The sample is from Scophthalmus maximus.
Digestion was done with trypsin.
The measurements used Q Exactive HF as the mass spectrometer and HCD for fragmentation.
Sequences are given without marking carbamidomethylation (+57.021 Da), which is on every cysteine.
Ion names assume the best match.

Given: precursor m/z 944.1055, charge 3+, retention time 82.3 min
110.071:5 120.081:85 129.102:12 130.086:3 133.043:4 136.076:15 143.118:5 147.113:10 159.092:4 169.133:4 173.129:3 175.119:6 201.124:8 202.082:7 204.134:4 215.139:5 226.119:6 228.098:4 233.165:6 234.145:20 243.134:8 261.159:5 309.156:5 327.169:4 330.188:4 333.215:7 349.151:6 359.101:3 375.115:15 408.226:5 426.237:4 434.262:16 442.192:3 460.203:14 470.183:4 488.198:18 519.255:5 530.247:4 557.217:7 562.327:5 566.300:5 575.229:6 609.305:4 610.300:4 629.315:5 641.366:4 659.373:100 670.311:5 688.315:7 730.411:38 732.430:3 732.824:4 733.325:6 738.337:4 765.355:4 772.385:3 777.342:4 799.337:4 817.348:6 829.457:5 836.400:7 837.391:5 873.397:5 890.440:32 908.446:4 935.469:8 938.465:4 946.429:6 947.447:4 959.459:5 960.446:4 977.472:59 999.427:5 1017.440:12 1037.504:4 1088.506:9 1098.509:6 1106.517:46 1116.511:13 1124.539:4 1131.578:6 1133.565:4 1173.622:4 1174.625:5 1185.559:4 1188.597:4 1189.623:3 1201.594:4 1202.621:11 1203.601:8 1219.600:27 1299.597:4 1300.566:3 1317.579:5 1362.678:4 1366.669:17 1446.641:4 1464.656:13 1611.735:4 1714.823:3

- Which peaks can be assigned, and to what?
  - 120.081: immonium F
- 129.102: y1-H2O+
- 130.086: y1-NH3+
- 133.043: immonium C(cam)
- 147.113: y1+
- 173.129: int(IS-CO)
- 201.124: int(IS)
- 202.082: int(SN)
- 215.139: int(LE-CO)
- 226.119: int(APG)
- 233.165: int(FL-CO)
- 234.145: y2+
- 243.134: int(LE)
- 261.159: int(FL)
- 327.169: int(PGAT)
- 330.188: y7++
- 333.215: y3+
- 349.151: int(SNF)
- 375.115: b4+
- 408.226: int(FFL)
- 426.237: int(PGATV)
- 434.262: y4+
- 460.203: a5+
- 470.183: b5-H2O+
- 488.198: b5+
- 557.217: b6-H2O+
- 562.327: y6+
- 575.229: b6+
- 610.300: y12++
- 641.366: y7-H2O+
- 659.373: y7+
- 670.311: b7-H2O+
- 688.315: b7+
- 730.411: y8+
- 817.348: b8+
- 890.440: y9+
- 959.459: y10-H2O+
- 960.446: y10-NH3+
- 977.472: y10+
- 999.427: b10-H2O+
- 1017.440: b10+
- 1088.506: y11-H2O+
- 1098.509: b11-H2O+
- 1106.517: y11+
- 1116.511: b11+
- 1201.594: y12-H2O+
- 1219.600: y12+
- 1300.566: b13-NH3+
- 1317.579: b13+
- 1366.669: y13+
- 1446.641: b14-H2O+
- 1464.656: b14+
- 1611.735: b15+
- 1714.823: y16+

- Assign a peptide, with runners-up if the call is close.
    GSDDISLEEAVSNFFLESCAPGATVSK | 99%
Further peaks fit a co-eluting peptide: DKPFFPTLINYMSSGPVVAM[Oxidation]VWEGK (3+), giving y2+ 204.134, y4+ 519.255, y7+ 836.400, y8+ 935.469, y13+ 1362.678